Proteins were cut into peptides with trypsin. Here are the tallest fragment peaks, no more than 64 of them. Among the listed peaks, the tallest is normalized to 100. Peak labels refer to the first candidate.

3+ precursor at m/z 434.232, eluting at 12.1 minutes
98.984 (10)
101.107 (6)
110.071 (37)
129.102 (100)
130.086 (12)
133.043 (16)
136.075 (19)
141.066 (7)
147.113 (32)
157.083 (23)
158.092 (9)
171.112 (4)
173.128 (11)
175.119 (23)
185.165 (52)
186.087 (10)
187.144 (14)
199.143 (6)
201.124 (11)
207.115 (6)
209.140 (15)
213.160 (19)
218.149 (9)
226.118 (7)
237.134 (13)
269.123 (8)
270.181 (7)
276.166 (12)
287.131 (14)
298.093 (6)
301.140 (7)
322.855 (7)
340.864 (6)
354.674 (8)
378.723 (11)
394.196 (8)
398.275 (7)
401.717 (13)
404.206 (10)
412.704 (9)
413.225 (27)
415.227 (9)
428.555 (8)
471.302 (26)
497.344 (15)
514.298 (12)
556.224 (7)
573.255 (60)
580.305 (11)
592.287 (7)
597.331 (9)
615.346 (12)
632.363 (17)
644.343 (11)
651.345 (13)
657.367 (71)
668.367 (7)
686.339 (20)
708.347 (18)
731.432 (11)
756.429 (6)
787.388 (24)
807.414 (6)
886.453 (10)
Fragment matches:
ion	m/z
y1	175.119
y2	276.166
y3	413.225
y3^2+	207.115
y4	573.255
y4^2+	287.131
y5	686.339
y6	787.388
y6^2+	394.196
y7	886.453
b4	415.227
b5	514.298
b6	615.346
y1-17	158.092
y4-17	556.224
b2-17	226.118
b6-18	597.331
a1	101.107
precursor-17^3+	428.555
imm. H	110.071
imm. C(cam)	133.043
Peptide call: KNATVTIC(cam)HTR
Confidence in the match: near certain
Modified residues: carbamidomethylation on C8 | Formula: C53H93N19O17S | Measured neutral mass: 1299.674 Da | Residues the ladder does not order: K1-T4